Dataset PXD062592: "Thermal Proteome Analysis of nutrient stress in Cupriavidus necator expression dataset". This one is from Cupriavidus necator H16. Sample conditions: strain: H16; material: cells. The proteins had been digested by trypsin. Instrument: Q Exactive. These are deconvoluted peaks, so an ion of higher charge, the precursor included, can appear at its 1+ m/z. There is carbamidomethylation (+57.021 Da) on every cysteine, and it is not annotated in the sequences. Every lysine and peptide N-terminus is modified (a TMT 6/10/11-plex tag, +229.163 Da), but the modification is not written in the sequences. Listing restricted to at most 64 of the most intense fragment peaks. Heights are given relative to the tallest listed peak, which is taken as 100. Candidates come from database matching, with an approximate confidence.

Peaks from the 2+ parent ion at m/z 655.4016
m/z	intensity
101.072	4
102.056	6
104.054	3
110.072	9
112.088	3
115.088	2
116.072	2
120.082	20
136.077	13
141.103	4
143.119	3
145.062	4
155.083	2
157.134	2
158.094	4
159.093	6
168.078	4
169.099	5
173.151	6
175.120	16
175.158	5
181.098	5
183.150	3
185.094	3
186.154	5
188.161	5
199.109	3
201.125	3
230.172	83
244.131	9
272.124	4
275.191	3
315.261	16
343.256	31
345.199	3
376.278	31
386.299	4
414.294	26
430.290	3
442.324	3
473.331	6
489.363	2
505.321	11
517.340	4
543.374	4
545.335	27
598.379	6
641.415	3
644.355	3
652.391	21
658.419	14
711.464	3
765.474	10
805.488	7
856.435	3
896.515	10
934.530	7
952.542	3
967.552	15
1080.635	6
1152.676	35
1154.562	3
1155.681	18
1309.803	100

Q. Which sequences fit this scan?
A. LAMIFEK
Posterior probability: 99%

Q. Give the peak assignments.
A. {"y1": 376.278, "y2": 505.321, "y3": 652.391, "y4": 765.474, "y5": 896.515, "y6": 967.552, "b1": 343.256, "b2": 414.294, "b3": 545.335, "b4": 658.419, "b5": 805.488, "b6": 934.530, "a1": 315.261, "a2": 386.299, "a3": 517.340, "precursor": 1309.803, "imm. E": 102.056, "imm. M": 104.054, "imm. F": 120.082, "intact tag": 230.172}

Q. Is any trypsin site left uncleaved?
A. It has none.

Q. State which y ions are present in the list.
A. y1, y2, y3, y4, y5 and y6.

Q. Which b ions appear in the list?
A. b1, b2, b3, b4, b5 and b6.

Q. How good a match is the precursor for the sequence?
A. We calculate m/z 655.4013, so the error is +0.4 ppm.